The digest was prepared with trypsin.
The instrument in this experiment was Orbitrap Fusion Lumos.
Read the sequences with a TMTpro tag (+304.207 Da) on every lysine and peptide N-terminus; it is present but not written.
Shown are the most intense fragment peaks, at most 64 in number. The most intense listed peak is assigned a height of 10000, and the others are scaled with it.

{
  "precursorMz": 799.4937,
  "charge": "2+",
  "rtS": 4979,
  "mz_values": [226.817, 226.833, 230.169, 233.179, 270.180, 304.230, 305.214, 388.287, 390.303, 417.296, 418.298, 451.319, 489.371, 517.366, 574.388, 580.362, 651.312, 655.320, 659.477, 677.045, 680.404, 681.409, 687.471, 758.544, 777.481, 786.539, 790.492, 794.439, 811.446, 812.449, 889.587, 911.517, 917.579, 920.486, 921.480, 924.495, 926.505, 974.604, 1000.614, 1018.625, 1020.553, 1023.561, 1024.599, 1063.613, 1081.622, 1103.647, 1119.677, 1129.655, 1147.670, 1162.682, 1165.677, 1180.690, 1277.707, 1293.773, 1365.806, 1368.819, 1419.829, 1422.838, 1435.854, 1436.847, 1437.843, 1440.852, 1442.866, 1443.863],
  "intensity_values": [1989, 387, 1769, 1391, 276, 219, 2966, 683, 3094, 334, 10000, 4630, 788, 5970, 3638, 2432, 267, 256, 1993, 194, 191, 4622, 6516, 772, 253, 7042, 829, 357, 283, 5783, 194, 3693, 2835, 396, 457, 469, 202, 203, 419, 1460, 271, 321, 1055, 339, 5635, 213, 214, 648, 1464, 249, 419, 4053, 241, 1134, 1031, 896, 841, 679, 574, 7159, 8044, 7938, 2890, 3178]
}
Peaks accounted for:
- VGL internal, 270.180
- tag ion, 305.214
- a1+, 390.303
- b1+, 418.298
- y1+, 451.319
- a2+, 489.371
- b2+, 517.366
- b3+, 574.388
- y2+, 580.362
- a4+, 659.477
- y3+, 681.409
- b4+, 687.471
- a5+, 758.544
- b5+, 786.539
- p-H2O++, 790.492
- y4-H2O+, 794.439
- y4+, 812.449
- a6+, 889.587
- y5+, 911.517
- b6+, 917.579
- b7-H2O+, 1000.614
- b7+, 1018.625
- y6+, 1024.599
- y7-H2O+, 1063.613
- y7+, 1081.622
- a8+, 1119.677
- b8-H2O+, 1129.655
- b8+, 1147.670
- y8-H2O+, 1162.682
- y8+, 1180.690
Best hit: LVGLVMTEK (very high, 99%)
Modified residues: only the fixed ones
Explained intensity: 65%
Backbone bonds with an ion: 8 of 8
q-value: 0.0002
Order not fixed by the main ion series: none